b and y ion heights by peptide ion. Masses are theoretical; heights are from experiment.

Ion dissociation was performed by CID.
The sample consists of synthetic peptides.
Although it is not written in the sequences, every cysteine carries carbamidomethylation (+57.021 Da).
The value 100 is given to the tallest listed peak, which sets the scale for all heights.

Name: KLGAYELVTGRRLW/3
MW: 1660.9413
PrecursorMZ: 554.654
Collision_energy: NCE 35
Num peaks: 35
205.097 1 y1
242.186 2 b2
267.158 1 b5^2
299.208 1 b3
318.181 1 y2
331.679 1 b6^2
344.206 1 y5^2
370.245 1 b4
388.221 1 b7^2
394.730 1 y6^2
444.264 1 y7^2
474.282 1 y3
488.279 1 b9^2
500.806 15 y8^2
516.790 1 b10^2
533.308 1 b5
565.327 3 y9^2
594.840 1 b11^2
630.383 1 y4
646.859 12 y10^2
662.351 2 b6
672.891 1 b12^2
682.378 4 y11^2
687.405 1 y5
710.888 100 y12^2
729.433 3 b13^2
767.430 93 y13^2
775.435 2 b7
788.453 1 y6
874.503 1 b8
887.521 1 y7
975.551 1 b9
1000.605 1 y8
1032.572 1 b10
1129.648 1 y9

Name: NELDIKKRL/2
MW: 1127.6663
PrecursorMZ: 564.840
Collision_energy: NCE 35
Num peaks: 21
244.093 22 b2
272.700 1 y4^2
288.203 11 y2
329.242 19 y5^2
357.177 19 b3
357.195 19 b6^2
386.756 7 y6^2
416.298 26 y3
421.243 1 b7^2
443.298 83 y7^2
472.204 24 b4
499.293 100 b8^2
544.393 36 y4
585.288 6 b5
657.477 44 y5
713.383 1 b6
772.504 48 y6
841.478 4 b7
885.588 37 y7
997.579 38 b8
1014.631 2 y8

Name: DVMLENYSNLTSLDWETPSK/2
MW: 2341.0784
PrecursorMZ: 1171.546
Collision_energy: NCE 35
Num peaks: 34
331.198 9 y3
346.143 2 b3
432.245 29 y4
459.227 4 b4
561.288 15 y5
588.270 7 b5
702.313 4 b6
739.362 1 y13^2
747.367 39 y6
862.394 100 y7
865.376 31 b7
877.915 1 y15^2
952.408 10 b8
975.478 29 y8
998.979 13 y17^2
1062.510 86 y9
1064.499 25 y18^2
1066.451 7 b9
1114.033 2 y19^2
1163.558 43 y10
1179.535 14 b10
1276.642 21 y11
1280.583 33 b11
1367.615 8 b12
1390.685 27 y12
1477.717 63 y13
1480.699 31 b13
1595.726 15 b14
1640.780 19 y14
1754.823 25 y15
1781.805 10 b15
1883.866 10 y16
1910.848 32 b16
1996.950 4 y17

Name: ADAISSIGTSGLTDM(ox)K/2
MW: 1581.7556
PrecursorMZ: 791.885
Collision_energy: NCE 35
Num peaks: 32
258.108 4 b3
294.148 6 y2
371.193 6 b4
409.175 8 y3
458.225 4 b5
463.218 1 y9^2
510.223 21 y4
545.257 5 b6
563.276 1 y11^2
606.792 2 y12^2
623.307 7 y5
658.341 16 b7
663.334 6 y13^2
680.328 26 y6
698.853 4 y14^2
715.362 4 b8
756.367 1 y15^2
767.360 22 y7
816.410 4 b9
868.408 22 y8
903.442 4 b10
925.430 100 y9
960.463 2 b11
1038.514 19 y10
1073.547 9 b12
1125.546 19 y11
1174.595 5 b13
1212.578 36 y12
1289.622 6 b14
1325.662 1 y13
1396.699 1 y14
1436.657 2 b15

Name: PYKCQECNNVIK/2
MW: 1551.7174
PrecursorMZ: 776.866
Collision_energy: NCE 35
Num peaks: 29
260.197 9 y2
261.123 9 b2
359.265 3 y3
374.195 1 y6^2
389.218 17 b3
473.308 7 y4
483.694 1 b7^2
502.745 2 y8^2
540.716 1 b8^2
549.249 16 b4
582.760 8 y9^2
587.351 8 y5
597.737 12 b9^2
646.808 90 y10^2
647.271 54 b10^2
677.308 14 b5
703.813 31 b11^2
728.340 41 y11^2
747.382 43 y6
806.350 27 b6
876.424 24 y7
966.381 9 b7
1004.483 33 y8
1080.424 6 b8
1164.514 100 y9
1194.467 4 b9
1292.609 12 y10
1293.535 38 b10
1406.619 14 b11

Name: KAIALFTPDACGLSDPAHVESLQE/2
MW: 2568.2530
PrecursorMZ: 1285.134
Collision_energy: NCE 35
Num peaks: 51
384.261 2 b4
389.203 1 y3
476.235 1 y4
497.345 8 b5
605.278 1 y5
623.318 1 b12^2
644.413 17 b6
679.860 1 b13^2
691.333 1 y13^2
704.346 3 y6
723.376 1 b14^2
745.461 34 b7
771.349 1 y14^2
780.890 1 b15^2
806.867 1 y15^2
829.416 1 b16^2
841.405 13 y7
842.513 3 b8
864.381 1 y16^2
912.907 3 y17^2
957.540 25 b9
963.431 2 y18^2
982.999 9 b19^2
1009.495 91 y9
1028.578 8 b10
1036.965 1 y19^2
1047.520 26 b20^2
1091.036 11 b21^2
1093.507 2 y20^2
1124.522 11 y10
1129.026 2 y21^2
1147.578 31 b22^2
1185.568 2 y22^2
1188.608 10 b11
1211.554 55 y11
1211.607 55 b23^2
1245.630 4 b12
1324.638 3 y12
1358.714 15 b13
1381.659 12 y13
1445.746 8 b14
1541.690 9 y14
1560.773 100 b15
1612.727 38 y15
1657.825 1 b16
1727.754 5 y16
1728.863 12 b17
1824.807 82 y17
1865.921 8 b18
1925.854 33 y18
1964.990 7 b19

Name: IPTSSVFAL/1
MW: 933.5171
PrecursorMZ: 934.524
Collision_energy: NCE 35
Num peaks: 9
350.207 5 y3
399.224 5 b4
486.256 12 b5
536.308 2 y5
585.324 47 b6
724.388 4 y7
732.393 45 b7
803.430 100 b8
821.440 20 y8

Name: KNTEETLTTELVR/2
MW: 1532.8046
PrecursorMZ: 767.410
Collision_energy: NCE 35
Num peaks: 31
243.145 7 b2
274.187 5 y2
344.193 5 b3
352.167 1 b6^2
387.271 20 y3
416.250 1 y7^2
459.232 1 b8^2
473.235 8 b4
516.314 14 y4
531.295 2 y9^2
574.278 3 b10^2
602.278 13 b5
617.362 37 y5
630.820 2 b11^2
646.341 5 y11^2
680.354 3 b12^2
703.326 15 b6
703.362 15 y12^2
718.409 97 y6
816.410 20 b7
831.493 57 y7
917.457 12 b8
932.541 100 y8
1018.505 5 b9
1061.584 89 y9
1147.548 12 b10
1190.626 42 y10
1260.632 7 b11
1291.674 72 y11
1359.700 12 b12
1405.717 85 y12

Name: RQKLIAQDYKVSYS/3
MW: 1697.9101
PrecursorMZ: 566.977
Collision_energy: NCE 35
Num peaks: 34
207.135 2 b3^2
263.677 6 b4^2
269.113 23 y2
285.167 19 b2
292.158 6 y5^2
320.219 16 b5^2
355.737 8 b6^2
356.145 11 y3
413.262 20 b3
419.767 22 b7^2
431.203 4 y7^2
455.214 15 y4
477.280 90 b8^2
495.232 23 y8^2
526.346 90 b4
558.812 50 b9^2
583.309 24 y5
587.293 4 y10^2
622.859 38 b10^2
639.430 47 b5
672.393 100 b11^2
710.467 36 b6
715.909 60 b12^2
746.372 44 y6
797.441 78 b13^2
838.526 6 b7
861.399 47 y7
953.553 11 b8
989.457 15 y8
1060.495 12 y9
1116.616 3 b9
1173.579 1 y10
1244.711 1 b10
1286.663 1 y11

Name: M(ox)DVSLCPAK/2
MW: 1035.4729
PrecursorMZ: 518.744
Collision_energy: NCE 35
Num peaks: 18
147.113 1 y1
218.150 2 y2
263.070 22 b2
315.203 29 y3
338.178 1 y6^2
362.138 56 b3
387.713 1 y7^2
445.226 2 y8^2
449.170 7 b4
475.233 25 y4
562.254 4 b5
588.317 20 y5
675.349 100 y6
722.285 11 b6
774.418 29 y7
819.338 1 b7
889.445 9 y8
890.375 8 b8

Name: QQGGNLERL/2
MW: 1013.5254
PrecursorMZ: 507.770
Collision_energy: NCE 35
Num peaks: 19
257.124 11 b2
288.203 82 y2
314.146 3 b3
322.690 1 y5^2
351.201 1 y6^2
371.167 7 b4
379.711 7 y7^2
417.246 100 y3
442.223 10 b8^2
443.741 3 y8^2
485.210 3 b5
530.330 66 y4
598.294 1 b6
644.373 20 y5
701.394 14 y6
727.337 2 b7
758.416 85 y7
883.438 1 b8
886.474 1 y8